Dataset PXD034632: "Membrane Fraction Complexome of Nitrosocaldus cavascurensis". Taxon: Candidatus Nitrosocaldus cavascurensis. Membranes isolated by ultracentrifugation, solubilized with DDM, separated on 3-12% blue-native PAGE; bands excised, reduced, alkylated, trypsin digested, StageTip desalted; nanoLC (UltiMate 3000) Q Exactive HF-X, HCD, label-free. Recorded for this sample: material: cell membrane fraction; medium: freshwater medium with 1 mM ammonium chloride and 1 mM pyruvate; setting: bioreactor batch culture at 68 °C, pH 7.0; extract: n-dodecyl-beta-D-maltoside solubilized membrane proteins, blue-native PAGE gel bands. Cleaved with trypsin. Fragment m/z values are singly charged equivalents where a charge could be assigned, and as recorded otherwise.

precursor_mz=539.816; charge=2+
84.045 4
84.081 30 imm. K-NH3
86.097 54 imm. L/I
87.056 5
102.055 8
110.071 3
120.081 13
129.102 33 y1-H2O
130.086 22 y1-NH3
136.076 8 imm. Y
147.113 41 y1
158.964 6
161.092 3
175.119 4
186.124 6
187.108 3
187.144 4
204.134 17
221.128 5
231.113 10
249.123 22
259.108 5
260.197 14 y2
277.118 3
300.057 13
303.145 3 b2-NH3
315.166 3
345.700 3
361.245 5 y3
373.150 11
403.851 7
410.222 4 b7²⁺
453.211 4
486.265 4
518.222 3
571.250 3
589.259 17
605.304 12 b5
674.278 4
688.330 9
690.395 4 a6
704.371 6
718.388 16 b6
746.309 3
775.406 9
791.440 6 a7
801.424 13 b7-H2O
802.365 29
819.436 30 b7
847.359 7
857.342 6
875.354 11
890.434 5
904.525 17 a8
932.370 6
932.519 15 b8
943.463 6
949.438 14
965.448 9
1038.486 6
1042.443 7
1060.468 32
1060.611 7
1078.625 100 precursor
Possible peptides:
  YRN(deam)GILTLK | 0.95
Mods: deamidation on N3
Molecular formula: C49H83N13O14
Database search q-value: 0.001
From protein: Hsp20/alpha crystallin family protein (NCAV_1122, A0A2K5ARS2)
Location: 144-152
Residues whose order the peaks leave open: Y1-I5